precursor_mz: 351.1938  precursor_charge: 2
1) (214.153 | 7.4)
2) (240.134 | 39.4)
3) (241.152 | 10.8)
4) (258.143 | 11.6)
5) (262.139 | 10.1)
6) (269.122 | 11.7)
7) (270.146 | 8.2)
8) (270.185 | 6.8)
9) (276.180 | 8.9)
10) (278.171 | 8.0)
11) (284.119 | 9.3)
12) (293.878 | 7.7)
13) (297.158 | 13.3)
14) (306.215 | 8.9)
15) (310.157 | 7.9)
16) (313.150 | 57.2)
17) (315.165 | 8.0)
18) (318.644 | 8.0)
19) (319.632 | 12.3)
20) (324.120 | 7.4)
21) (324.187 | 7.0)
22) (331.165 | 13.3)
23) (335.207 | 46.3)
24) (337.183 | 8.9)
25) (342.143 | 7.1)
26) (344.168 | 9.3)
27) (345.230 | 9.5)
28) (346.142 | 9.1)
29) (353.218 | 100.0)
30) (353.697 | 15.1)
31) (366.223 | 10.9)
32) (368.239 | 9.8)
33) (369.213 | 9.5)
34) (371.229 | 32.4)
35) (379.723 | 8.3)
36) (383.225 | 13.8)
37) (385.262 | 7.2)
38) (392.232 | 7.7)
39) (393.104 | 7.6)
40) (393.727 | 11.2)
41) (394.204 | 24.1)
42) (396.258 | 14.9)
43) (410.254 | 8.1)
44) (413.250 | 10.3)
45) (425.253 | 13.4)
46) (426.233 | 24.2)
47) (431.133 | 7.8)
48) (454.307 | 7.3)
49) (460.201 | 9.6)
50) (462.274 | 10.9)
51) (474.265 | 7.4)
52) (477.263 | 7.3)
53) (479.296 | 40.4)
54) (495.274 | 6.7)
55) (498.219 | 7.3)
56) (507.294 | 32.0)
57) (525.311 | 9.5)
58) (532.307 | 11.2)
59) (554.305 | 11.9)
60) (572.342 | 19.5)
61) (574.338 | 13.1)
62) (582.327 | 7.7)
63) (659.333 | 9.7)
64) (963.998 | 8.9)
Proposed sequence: EKLPGTG 0.98
Mods: none | Formula: C30H52N8O11 | Monoisotopic mass: 700.3756 Da | Explained intensity: 39% | Bond coverage: 4 of 6 | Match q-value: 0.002 | Cleavage: one end was not made by the enzyme | Stretches of unproven order: P4-G5, T6-G7
Fragment matches:
ion	m/z
y4+	331.165
y6+	572.342
b2+	258.143
b3+	371.229
b5+	525.311
y4-H2O+	313.150
y5-H2O+	426.233
b2-H2O+	240.134
b3-H2O+	353.218
b5-H2O+	507.294
int(LPGT)	369.213
int(KLPG)	396.258

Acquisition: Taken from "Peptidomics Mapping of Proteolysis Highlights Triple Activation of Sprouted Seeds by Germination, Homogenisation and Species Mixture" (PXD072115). Endogenous peptides loaded on EvoTips; EvoSep One 30 samples-per-day method on a C18 Endurance column (15 cm), 44 min gradient; timsTOF Pro positive mode with TIMS and PASEF data-dependent acquisition, m/z 100-1700. The mass spectrometer used for acquisition was timsTOF Pro.